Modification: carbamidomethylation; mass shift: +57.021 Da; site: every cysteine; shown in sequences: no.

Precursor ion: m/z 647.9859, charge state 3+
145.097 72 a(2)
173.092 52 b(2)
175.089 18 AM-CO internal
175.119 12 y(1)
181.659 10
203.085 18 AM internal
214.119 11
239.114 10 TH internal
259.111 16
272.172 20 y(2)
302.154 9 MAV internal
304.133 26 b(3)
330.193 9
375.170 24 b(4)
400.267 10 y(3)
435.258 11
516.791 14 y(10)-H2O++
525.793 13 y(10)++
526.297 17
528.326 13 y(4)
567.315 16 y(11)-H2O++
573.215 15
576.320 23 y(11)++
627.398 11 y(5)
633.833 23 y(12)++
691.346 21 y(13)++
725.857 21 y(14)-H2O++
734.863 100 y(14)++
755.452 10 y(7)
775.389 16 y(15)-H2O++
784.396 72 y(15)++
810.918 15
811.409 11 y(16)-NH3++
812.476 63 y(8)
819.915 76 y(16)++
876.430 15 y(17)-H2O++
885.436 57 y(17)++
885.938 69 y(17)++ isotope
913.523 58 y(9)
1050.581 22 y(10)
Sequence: TAMAVSDDTHTGGAVQKPR [secure, 99%]
Mods: none; Formula: C79H132N26O29S; Precursor mass error: -0.8 ppm; Intensity explained: 91%; Bonds covered: 16 of 18; Source protein: Probable conserved membrane protein (Rv0227c, P96409); Position in protein: 119-137; Observed mass: 1940.936 Da; Order taken from the database: T1-A2, G13-A14

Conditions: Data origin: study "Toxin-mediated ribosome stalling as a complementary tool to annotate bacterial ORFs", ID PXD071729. Species of origin: Mycobacterium tuberculosis H37Rv. Digested with trypsin. The experiment used Orbitrap Eclipse as its mass spectrometer.